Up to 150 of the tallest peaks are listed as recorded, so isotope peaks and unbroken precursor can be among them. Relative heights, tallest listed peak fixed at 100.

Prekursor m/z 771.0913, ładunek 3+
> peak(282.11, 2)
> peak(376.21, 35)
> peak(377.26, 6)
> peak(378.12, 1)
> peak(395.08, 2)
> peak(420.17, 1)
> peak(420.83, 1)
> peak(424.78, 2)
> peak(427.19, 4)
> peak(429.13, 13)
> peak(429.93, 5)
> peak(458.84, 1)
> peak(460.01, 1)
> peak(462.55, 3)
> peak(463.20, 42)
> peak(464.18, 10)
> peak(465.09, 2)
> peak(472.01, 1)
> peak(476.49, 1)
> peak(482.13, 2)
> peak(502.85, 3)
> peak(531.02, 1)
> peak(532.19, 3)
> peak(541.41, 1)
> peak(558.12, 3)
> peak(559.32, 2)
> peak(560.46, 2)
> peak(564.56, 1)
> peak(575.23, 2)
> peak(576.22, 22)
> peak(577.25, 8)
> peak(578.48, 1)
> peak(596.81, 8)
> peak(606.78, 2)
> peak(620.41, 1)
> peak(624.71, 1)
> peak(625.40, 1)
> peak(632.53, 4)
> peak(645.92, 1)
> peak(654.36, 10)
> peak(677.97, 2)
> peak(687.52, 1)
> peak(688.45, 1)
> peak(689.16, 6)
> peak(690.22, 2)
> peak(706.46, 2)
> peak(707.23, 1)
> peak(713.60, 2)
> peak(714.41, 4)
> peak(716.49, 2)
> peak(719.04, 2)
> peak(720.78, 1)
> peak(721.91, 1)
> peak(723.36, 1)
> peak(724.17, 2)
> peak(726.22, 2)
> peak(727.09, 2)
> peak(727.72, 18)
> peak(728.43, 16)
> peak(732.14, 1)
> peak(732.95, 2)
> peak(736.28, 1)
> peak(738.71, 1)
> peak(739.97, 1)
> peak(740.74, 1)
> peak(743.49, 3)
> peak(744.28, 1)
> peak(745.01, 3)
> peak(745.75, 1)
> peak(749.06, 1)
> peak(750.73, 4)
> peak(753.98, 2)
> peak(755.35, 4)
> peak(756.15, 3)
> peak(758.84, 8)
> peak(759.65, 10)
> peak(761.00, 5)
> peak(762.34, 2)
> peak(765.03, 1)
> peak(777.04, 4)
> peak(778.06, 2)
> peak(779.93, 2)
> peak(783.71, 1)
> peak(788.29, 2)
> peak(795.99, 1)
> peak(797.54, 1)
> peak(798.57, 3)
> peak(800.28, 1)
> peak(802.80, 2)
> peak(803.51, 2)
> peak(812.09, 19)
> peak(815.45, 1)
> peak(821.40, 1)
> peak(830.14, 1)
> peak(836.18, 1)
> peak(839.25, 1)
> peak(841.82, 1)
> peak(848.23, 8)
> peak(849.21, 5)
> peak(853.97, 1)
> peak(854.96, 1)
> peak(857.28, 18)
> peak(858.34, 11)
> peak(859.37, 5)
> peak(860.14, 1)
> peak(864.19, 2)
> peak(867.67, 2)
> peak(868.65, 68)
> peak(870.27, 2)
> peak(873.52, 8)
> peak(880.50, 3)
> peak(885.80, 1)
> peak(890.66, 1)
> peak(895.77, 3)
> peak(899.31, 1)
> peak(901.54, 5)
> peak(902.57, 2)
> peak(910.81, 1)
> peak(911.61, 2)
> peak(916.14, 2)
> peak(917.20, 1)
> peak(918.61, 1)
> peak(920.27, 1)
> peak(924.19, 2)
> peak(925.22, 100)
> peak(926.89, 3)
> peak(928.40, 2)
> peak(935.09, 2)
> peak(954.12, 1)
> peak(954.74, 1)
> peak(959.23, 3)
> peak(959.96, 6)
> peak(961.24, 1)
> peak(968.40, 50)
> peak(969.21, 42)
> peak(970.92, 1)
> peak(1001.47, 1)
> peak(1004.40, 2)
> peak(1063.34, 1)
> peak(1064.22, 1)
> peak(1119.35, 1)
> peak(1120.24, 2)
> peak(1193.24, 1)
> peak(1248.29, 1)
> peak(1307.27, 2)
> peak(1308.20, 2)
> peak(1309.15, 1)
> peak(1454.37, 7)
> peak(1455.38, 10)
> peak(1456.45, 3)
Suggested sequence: (+229.16)-IESFAASQEDFPALLSK(+229.16)
Confidence in the match: 0.99
Modifications: a TMT 6/10/11-plex tag on the N-terminus and a TMT 6/10/11-plex tag on K17
Elemental formula: C100[13C]8H169N21[15N]2O32
Share of listed intensity explained: 59%
Bond coverage: 9 of 16
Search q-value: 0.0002
Assignments: 376.21 is y1, 463.20 is y2, 576.22 is y3, 857.28 is y6, 429.13 is y6(2+), 1004.40 is y7, 848.23 is b6, 532.19 is b8(2+), 596.81 is b9(2+), 654.36 is b10(2+), 1454.37 is b11, 727.72 is b11(2+), 812.09 is b13(2+), 868.65 is b14(2+), 925.22 is b15(2+), 968.40 is b16(2+), 558.12 is y3-H2O, 377.26 is y1 iso1, 464.18 is y2 iso1, 577.25 is y3 iso1, 849.21 is b6 iso1, 858.34 is y6 iso1

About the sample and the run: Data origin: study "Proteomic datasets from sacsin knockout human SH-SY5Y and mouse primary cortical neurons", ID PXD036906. This one is from Mus musculus. Enzyme: trypsin. Fragmentation | CID. The fragment scans are low resolution (about ±0.5 m/z).